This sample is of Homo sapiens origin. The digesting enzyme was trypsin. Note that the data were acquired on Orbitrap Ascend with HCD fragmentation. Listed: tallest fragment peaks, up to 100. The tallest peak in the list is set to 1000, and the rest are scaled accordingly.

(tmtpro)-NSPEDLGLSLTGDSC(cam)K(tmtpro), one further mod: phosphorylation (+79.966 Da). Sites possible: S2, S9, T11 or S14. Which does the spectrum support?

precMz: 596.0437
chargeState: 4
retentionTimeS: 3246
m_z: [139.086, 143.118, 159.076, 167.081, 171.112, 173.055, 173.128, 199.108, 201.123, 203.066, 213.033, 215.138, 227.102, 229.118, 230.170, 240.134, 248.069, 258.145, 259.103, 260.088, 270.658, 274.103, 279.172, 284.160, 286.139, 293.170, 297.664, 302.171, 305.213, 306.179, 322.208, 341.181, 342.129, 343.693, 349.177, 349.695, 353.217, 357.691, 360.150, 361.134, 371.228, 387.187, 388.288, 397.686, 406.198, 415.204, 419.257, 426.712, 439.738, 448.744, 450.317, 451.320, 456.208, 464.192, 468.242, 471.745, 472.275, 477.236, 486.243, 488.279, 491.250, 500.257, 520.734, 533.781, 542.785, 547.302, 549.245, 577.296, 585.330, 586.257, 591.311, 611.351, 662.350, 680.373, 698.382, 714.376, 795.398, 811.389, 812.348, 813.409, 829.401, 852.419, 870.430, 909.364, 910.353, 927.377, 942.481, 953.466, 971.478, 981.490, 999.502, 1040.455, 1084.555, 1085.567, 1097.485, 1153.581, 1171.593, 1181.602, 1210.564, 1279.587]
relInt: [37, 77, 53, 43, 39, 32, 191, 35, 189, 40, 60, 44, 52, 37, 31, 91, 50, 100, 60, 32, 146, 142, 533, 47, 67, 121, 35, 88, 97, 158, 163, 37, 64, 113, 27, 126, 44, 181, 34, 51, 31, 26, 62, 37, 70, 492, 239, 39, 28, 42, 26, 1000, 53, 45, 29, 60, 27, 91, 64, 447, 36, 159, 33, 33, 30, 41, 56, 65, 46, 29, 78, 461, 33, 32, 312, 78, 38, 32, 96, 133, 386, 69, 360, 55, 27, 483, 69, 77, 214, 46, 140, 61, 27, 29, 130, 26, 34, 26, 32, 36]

Supporting ion data: b(4)+ at 812.348, b(5)+ at 927.377 and b(7)+ at 1097.485. Fit: S2, not S9. When tested against b(5)+ at 927.377, y(6)+ at 971.478 and b(7)+ at 1097.485, the placement at S2 holds and the placement at T11 does not. When tested against y(3)+ at 698.382, y(5)+ at 870.430 and b(5)+ at 927.377, the placement at S2 holds and the placement at S14 does not. The modification sits at S2, so the peptide is (tmtpro)-NS(ph)PEDLGLSLTGDSC(cam)K(tmtpro).

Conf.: high
Peaks accounted for: {"y(1)+": 451.320, "y(2)+": 611.351, "y(2)++": 306.179, "y(3)+": 698.382, "y(3)++": 349.695, "y(4)+": 813.409, "y(5)+": 870.430, "y(6)+": 971.478, "y(6)++": 486.243, "y(7)+": 1084.555, "y(7)++": 542.785, "y(8)+": 1171.593, "b(1)+": 419.257, "b(2)+": 586.257, "b(4)+": 812.348, "b(5)+": 927.377, "b(6)+": 1040.455, "b(7)+": 1097.485, "b(8)+": 1210.564, "y(2)-NH3++": 297.664, "y(3)-H2O+": 680.373, "y(3)-NH3++": 341.181, "y(4)-H2O+": 795.398, "y(5)-H2O+": 852.419, "y(5)-H2O++": 426.712, "y(6)-H2O+": 953.466, "y(6)-H2O++": 477.236, "y(7)-H2O++": 533.781, "y(8)-H2O+": 1153.581, "y(8)-H2O++": 577.296, "y(10)-H2O++": 662.350, "b(2)-H3PO4+": 488.279, "b(3)-H3PO4+": 585.330, "b(4)-H3PO4+": 714.376, "b(5)-H3PO4+": 829.401, "b(5)-H2O+": 909.364, "b(5)-NH3+": 910.353, "b(6)-H3PO4+": 942.481, "b(7)-H3PO4+": 999.502, "b(9)-H2O+": 1279.587, "internal-LG-CO": 143.118, "internal-TG": 159.076, "internal-LG": 171.112, "internal-GD": 173.055, "internal-LS-CO": 173.128, "internal-PE-CO": 199.108, "internal-LS": 201.123, "internal-DS": 203.066, "internal-LT": 215.138, "internal-PE": 227.102, "internal-DL": 229.118, "internal-GLS-H2O": 240.134, "internal-SC(cam)": 248.069, "internal-GLS": 258.145, "internal-GDS": 260.088, "internal-TGD": 274.103, "internal-SLT-H2O": 284.160, "internal-DLG": 286.139, "internal-SLT": 302.171, "internal-PED": 342.129, "internal-TGDS": 361.134, "internal-LGLS": 371.228, "internal-LTGD": 387.187, "cleaved tag": 305.213, "y(7)+ 13C": 1085.567}